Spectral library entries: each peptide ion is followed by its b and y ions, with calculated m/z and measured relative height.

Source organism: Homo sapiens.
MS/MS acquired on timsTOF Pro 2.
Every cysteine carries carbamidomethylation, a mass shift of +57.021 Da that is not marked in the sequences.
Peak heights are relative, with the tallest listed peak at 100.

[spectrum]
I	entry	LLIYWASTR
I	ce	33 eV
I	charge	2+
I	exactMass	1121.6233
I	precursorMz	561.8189
M/Z | RelativeIntensity | ion
340.2595 | 11 | b3
363.1987 | 16 | y3
434.2358 | 22 | y4
503.3228 | 19 | b4
620.3151 | 40 | y5
760.4392 | 10 | b6
783.3784 | 100 | y6
896.4625 | 49 | y7
1009.5466 | 7 | y8

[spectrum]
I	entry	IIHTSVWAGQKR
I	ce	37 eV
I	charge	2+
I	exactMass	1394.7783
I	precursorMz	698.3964
M/Z | RelativeIntensity | ion
303.2139 | 49 | y2
364.2343 | 60 | b3
465.2820 | 33 | b4
488.2939 | 61 | y4
552.3140 | 82 | b5
559.3311 | 68 | y5
651.3824 | 55 | b6
745.4104 | 45 | y6
837.4617 | 100 | b7
844.4788 | 50 | y7
931.5108 | 77 | y8
1032.5585 | 47 | y9
1169.6174 | 38 | y10

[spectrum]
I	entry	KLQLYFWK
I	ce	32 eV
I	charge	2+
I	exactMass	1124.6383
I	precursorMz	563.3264
M/Z | RelativeIntensity | ion
480.2605 | 51 | y3
646.3923 | 72 | b5
756.4079 | 80 | y5
793.4607 | 57 | b6
884.4665 | 100 | y6
979.5400 | 90 | b7
997.5505 | 66 | y7

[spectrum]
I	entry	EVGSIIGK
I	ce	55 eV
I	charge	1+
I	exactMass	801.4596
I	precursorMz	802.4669
M/Z | RelativeIntensity | ion
317.2183 | 33 | y3
373.1718 | 100 | b4
430.3024 | 32 | y4
486.2558 | 41 | b5
517.3344 | 38 | y5
599.3399 | 29 | b6
673.4243 | 48 | y7

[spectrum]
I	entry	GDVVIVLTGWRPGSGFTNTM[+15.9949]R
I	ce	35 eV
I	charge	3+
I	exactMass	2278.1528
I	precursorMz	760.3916
M/Z | RelativeIntensity | ion
371.1925 | 34 | b4
484.2766 | 28 | b5
542.2480 | 46 | y10(2+)
583.3450 | 19 | b6
620.2986 | 29 | y11(2+)
696.4291 | 32 | b7
741.8489 | 100 | y13(2+)
792.3728 | 42 | y14(2+)
848.9149 | 16 | y15(2+)
898.4490 | 70 | y16(2+)
954.9911 | 29 | y17(2+)

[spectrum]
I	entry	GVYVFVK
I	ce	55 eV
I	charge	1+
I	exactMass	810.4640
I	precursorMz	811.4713
M/Z | RelativeIntensity | ion
246.1812 | 38 | y2
320.1605 | 75 | b3
393.2496 | 46 | y3
419.2289 | 100 | b4
492.3181 | 93 | y4
566.2973 | 85 | b5

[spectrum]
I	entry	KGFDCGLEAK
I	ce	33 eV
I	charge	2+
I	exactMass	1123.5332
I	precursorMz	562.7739
M/Z | RelativeIntensity | ion
218.1499 | 41 | y2
333.1921 | 40 | b3
347.1925 | 35 | y3
448.2191 | 32 | b4
517.2980 | 26 | y5
665.2712 | 34 | b6
677.3287 | 100 | y6
778.3552 | 35 | b7
792.3557 | 47 | y7
907.3978 | 64 | b8
939.4241 | 14 | y8
978.4349 | 11 | b9
996.4455 | 39 | y9

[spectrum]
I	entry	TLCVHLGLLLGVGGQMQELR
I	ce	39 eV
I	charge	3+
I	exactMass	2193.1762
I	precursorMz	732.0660
M/Z | RelativeIntensity | ion
417.2456 | 45 | y3
447.7469 | 100 | b8(2+)
509.2609 | 73 | y9(2+)
545.3042 | 87 | y4
781.4025 | 79 | b7
804.4033 | 8 | y6
861.4247 | 48 | y7
889.4762 | 99 | b17(2+)
894.4866 | 46 | b8
918.4462 | 77 | y8
990.5295 | 64 | y18(2+)
1007.5707 | 43 | b9
1017.5146 | 10 | y9
1074.5360 | 61 | y10
1177.6761 | 8 | b11
1187.6201 | 27 | y11